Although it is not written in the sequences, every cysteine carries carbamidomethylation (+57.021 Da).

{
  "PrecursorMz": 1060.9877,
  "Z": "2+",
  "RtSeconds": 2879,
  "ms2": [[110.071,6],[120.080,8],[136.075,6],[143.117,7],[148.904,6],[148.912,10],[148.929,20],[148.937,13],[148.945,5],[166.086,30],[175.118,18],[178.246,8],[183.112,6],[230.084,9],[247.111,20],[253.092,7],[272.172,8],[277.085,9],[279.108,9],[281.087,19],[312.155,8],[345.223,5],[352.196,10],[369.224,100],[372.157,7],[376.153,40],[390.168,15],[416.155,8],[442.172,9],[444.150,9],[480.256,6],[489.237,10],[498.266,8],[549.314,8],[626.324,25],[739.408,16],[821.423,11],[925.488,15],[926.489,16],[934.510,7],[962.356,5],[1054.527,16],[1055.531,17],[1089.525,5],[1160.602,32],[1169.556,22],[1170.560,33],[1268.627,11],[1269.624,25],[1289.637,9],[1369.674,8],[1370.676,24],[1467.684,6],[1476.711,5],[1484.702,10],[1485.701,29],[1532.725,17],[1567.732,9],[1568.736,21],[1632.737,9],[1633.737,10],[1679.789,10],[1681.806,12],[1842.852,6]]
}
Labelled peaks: {"120.080": "F immonium", "136.075": "Y immonium", "175.118": "y1", "345.223": "y3", "549.314": "y5", "821.423": "y8", "934.510": "y9", "1160.602": "y11", "1289.637": "y12", "1532.725": "y15", "1679.789": "y16", "1842.852": "y17"}
Proposed sequence: YDYFGGEEPEIGTNGFGLR, probability 0.90
Chemical formula: C96H133N23O32; Calculated mass: 2119.9487 Da; Share of listed intensity explained: 15%; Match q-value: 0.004; Taxon: Prevotella intermedia; Order not fixed by the main ion series: Y1-D2, G5-E7, P9-E10, G12-N14, G15-F16, G17-L18
Probably co-isolated: VM(ox)ELM(ox)DTVDEWIQEPPR, 2+, precursor 1060.49. Ions: b2 247.111, y2 272.172, y3 369.224, b3 376.153, b4 489.237, y4 498.266, y5 626.324, y6 739.408, y7 925.488, y8 1054.527, y9 1169.556, y10 1268.627, y11 1369.674, y12 1484.702

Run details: The sample analysed here came from Prevotella intermedia ATCC 25611 = DSM 20706. Conditions of this sample: strain: ATCC 25611. Digest: trypsin. What were the spectra measured on? Orbitrap Fusion Lumos.